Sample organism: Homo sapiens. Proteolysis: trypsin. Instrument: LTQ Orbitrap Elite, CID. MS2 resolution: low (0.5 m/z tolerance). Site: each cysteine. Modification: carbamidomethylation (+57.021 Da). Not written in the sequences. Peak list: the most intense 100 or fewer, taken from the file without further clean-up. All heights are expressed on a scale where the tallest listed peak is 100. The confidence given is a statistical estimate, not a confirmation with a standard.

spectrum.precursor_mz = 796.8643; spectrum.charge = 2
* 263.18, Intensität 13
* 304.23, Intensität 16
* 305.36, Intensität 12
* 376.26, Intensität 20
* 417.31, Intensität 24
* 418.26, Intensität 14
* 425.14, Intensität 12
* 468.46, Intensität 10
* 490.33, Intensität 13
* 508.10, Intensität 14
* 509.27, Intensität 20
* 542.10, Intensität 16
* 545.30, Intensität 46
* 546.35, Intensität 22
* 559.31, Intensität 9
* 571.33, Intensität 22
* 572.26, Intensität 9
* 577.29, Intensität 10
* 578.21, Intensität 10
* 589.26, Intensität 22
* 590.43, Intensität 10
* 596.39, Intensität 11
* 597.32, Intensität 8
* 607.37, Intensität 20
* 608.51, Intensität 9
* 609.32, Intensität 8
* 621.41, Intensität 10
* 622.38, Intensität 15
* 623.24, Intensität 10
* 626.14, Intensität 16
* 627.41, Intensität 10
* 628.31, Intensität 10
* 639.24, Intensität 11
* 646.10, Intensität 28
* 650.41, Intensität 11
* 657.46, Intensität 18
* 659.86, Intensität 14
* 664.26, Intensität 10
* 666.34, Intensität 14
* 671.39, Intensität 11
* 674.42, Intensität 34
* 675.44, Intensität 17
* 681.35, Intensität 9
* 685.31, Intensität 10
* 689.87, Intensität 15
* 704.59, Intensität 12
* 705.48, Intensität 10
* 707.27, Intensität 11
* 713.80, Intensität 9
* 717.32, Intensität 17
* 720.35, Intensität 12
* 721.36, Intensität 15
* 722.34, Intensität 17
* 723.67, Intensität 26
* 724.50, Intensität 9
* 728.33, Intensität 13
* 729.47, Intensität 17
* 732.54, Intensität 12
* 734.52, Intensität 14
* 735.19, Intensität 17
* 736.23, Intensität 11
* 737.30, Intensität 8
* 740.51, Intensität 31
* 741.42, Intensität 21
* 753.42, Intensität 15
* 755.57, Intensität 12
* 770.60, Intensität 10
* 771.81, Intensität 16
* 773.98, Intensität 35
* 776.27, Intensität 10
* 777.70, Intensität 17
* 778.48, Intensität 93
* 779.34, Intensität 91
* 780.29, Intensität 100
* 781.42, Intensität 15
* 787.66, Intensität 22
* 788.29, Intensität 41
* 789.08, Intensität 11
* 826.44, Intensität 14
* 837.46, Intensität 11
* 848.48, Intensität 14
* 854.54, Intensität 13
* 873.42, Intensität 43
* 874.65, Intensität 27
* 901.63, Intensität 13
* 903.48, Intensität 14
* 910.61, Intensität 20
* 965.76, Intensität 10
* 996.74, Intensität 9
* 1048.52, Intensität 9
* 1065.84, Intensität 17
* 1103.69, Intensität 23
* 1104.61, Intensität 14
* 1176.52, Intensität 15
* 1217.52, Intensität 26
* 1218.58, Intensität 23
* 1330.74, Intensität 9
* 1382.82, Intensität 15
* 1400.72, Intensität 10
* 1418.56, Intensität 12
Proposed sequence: M[Oxidation]DLNSE[Methyl]QAEQLER [high, 90%]
Formula: C63H105N19O27S
Calculated mass: 1591.7148 Da
Precursor mass error: -0.5 ppm
Matched intensity: 26%
Backbone bonds with an ion: 11 of 12
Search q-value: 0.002
Source protein: Protein FAM98B (FAM98B, Q52LJ0)
Residues: 197-209
Species: Homo sapiens
Assignments: 263.18: b2, 304.23: y2, 376.26: b3, 417.31: y3, 490.33: b4, 545.30: y4, 546.35: y4 M+1, 559.31: b5-H2O, 577.29: b5, 674.42: y5, 675.44: y5 M+1, 720.35: b6, 788.29: prec-H2O²⁺, 848.48: b7, 873.42: y7, 1048.52: b9, 1103.69: y9, 1104.61: y9 M+1, 1176.52: b10, 1217.52: y10, 1218.58: y10 M+1, 1330.74: y11, 1400.72: b12-H2O, 1418.56: b12